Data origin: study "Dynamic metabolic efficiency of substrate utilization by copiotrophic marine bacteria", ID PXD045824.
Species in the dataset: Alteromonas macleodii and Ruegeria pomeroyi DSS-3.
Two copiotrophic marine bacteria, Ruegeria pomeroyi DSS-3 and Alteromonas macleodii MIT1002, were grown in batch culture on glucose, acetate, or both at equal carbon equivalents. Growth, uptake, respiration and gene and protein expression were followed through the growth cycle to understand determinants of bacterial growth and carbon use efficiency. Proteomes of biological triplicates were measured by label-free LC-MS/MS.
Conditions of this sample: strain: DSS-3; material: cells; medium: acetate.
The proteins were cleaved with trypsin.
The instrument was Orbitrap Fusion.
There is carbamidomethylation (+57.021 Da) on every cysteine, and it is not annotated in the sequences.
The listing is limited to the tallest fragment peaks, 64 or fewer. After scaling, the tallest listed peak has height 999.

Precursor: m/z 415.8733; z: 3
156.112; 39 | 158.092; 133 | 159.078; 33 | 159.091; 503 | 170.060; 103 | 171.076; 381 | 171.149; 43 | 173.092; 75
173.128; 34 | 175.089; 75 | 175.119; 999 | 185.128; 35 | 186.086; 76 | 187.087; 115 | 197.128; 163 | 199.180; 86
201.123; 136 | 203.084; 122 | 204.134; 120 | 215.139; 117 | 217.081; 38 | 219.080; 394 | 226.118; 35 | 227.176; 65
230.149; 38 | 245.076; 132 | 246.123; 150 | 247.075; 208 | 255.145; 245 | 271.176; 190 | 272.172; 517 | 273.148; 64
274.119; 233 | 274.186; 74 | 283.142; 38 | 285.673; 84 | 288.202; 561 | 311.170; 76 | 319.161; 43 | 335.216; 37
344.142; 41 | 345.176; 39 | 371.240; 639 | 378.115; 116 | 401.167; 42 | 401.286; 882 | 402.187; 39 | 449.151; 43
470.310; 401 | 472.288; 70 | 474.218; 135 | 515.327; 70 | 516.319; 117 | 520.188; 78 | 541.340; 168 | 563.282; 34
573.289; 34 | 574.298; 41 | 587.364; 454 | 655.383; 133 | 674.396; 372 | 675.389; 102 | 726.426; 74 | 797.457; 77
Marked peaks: 175.119: y1, 272.172: y2, 371.240: y3, 470.310: y4, 541.340: y5, 271.176: y5^2, 655.383: y6, 726.426: y7, 797.457: y8, 247.075: b2, 378.115: b3, 449.151: b4, 520.188: b5, 158.092: y1-NH3, 255.145: y2-NH3, 219.080: a2, 175.089: internal MA-CO, 186.086: internal AN, 197.128: internal VP, 203.084: internal MA, 274.119: internal MAA
Ranking:
1. DMMAAANAVVPR	0.99
Molecular formula: C51H88N16O16S2; Monoisotopic mass: 1244.6006 Da; Mass error: -2.0 ppm; Explained intensity: 47%; Bonds covered: 10 of 11; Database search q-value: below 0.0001; Protein: Rhodanese-like domain protein (SPO2945, Q5LPA3); Residues: 7-18; Observed mass: 1244.598 Da; Residues the ladder does not order: D1-M2